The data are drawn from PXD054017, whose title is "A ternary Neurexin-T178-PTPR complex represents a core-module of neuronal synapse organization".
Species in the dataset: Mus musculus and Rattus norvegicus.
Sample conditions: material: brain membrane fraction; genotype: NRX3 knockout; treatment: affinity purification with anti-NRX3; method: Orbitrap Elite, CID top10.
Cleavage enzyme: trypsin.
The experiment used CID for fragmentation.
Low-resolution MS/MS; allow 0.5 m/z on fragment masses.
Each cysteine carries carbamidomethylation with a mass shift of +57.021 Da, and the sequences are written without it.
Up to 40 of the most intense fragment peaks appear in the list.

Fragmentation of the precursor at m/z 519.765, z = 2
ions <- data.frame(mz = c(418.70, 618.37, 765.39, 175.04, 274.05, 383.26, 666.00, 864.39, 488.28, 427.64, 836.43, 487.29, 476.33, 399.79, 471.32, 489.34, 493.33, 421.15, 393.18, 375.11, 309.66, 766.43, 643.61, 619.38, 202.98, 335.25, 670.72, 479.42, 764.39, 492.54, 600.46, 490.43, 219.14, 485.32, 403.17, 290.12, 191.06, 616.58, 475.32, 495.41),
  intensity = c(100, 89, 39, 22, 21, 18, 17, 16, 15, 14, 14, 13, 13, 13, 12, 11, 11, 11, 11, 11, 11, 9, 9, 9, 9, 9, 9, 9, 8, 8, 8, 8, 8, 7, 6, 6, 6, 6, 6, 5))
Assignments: {"175.04": "a2 or y1", "202.98": "b2", "274.05": "b3", "290.12": "y2", "309.66": "y5++", "383.26": "y6++", "393.18": "a4", "403.17": "b4-H2O", "418.70": "y7++", "421.15": "b4", "476.33": "y8++", "618.37": "y5", "619.38": "y5 isotope", "765.39": "y6", "766.43": "y6 isotope", "836.43": "y7", "864.39": "b8"}
First choice: SDAFLSKDR
Assignment confidence: 0.99
Other possibilities: none
Modifications: none
Chemical formula: C44H71N13O16
Calculated mass: 1037.5142 Da
Intensity explained: 64%
Cleavages seen: 6 of 8
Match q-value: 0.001
Measured neutral mass: 1037.515 Da
Stretches of unproven order: L5-K7